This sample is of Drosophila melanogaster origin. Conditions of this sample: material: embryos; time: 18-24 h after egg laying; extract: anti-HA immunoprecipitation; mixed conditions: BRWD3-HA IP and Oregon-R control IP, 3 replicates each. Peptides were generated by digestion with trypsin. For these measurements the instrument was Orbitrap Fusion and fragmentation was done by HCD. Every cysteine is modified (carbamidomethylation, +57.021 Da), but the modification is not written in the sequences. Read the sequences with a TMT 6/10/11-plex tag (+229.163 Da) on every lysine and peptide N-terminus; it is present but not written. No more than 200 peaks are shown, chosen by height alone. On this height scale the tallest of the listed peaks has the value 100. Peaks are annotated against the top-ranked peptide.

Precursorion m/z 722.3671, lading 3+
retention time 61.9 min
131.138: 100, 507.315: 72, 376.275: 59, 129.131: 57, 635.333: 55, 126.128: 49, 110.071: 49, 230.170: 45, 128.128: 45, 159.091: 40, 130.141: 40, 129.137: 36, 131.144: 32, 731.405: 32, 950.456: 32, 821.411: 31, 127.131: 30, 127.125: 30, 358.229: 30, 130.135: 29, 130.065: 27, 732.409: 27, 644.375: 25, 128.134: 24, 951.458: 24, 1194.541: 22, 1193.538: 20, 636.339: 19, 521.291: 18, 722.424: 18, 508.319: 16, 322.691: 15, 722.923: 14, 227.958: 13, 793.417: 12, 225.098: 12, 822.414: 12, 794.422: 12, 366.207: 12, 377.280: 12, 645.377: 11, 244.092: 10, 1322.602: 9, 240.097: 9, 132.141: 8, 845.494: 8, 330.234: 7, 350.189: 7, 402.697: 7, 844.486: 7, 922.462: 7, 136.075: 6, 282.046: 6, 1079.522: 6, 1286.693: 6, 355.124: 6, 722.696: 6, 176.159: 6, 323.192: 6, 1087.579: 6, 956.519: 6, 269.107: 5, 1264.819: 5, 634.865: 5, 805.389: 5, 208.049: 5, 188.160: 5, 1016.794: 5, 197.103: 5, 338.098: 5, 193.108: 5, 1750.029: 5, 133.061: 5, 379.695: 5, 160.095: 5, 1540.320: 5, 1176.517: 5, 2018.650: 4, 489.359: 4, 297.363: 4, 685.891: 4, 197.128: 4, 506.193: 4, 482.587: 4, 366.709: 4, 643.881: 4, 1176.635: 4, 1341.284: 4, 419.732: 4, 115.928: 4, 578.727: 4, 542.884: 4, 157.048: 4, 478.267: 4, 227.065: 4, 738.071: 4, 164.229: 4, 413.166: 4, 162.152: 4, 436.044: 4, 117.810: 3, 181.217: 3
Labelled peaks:
- y1, 376.275
- y2, 507.315
- y3, 644.375
- y3++, 322.691
- y4, 731.405
- y4++, 366.207
- y5, 844.486
- y7, 1087.579
- b1, 358.229
- b2, 521.291
- b3, 635.333
- b4, 821.411
- b5, 950.456
- b7, 1193.538
- y6-NH3++, 478.267
- b7-NH3, 1176.517
- a1, 330.234
- a4, 793.417
- a5, 922.462
- int(SH-CO), 197.103
- int(SH), 225.098
- int(QD), 244.092
- int(HM), 269.107
- imm(H), 110.071
- imm(Y), 136.075
- imm(W), 159.091
- cleaved tag, 230.170
- reporter ion, 126.128
- reporter ion, 127.125
- reporter ion, 127.131
- reporter ion, 128.128
- reporter ion, 128.134
- reporter ion, 129.131
- reporter ion, 129.137
- reporter ion, 130.135
- reporter ion, 130.141
- reporter ion, 131.138
- reporter ion, 131.144
- reporter ion isotope, 132.141
- imm(W) isotope, 160.095
- y3++ isotope, 323.192
- y4++ isotope, 366.709
- y1 isotope, 377.280
- y2 isotope, 508.319
- b3 isotope, 636.339
- y3 isotope, 645.377
- y4 isotope, 732.409
- a4 isotope, 794.422
- b4 isotope, 822.414
- y5 isotope, 845.494
- b5 isotope, 951.458
- b7 isotope, 1194.541
Proposed peptide: QYNWEQDQISHMK - 99%
Modifications: only the fixed ones
Formula: C90[13C]8H147N23[15N]2O28S
Calculated monoisotopic mass: 2164.0777 Da
Precursor error: +0.8 ppm
Share of listed intensity explained: 81%
Backbone bonds with an ion: 12 of 12
Neutral mass: 2164.079 Da
Stretches of unproven order: none